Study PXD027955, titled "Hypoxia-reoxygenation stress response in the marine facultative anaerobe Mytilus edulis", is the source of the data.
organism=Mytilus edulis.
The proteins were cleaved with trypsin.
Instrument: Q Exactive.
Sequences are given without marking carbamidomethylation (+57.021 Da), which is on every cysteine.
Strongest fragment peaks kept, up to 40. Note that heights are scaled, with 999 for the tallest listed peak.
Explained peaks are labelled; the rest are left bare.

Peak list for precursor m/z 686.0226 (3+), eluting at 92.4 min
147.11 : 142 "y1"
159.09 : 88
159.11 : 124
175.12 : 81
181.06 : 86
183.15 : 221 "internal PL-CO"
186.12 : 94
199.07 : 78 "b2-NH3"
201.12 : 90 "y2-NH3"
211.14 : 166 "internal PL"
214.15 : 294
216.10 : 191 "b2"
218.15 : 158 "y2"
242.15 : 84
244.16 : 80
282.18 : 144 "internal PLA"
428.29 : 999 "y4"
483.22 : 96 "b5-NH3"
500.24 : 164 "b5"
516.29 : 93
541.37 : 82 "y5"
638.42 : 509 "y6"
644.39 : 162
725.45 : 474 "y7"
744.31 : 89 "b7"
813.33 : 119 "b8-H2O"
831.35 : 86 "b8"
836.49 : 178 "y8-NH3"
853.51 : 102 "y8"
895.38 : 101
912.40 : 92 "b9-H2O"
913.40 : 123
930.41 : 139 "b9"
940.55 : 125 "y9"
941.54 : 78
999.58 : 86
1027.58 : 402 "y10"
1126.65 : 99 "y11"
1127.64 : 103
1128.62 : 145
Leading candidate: SQGNLEDSVVSSQSPLPLAK (99%)
Modified residues: none
Precursor error: -1.2 ppm
Matched intensity: 73%
From protein: inositol-polyphosphate 5-phosphatase (MEDL_15374, A0A8S3QWF1)
Position in protein: 443-462
Species: Mytilus edulis
Residues whose order the peaks leave open: S1-Q2, G3-L5, E6-D7, P17-L18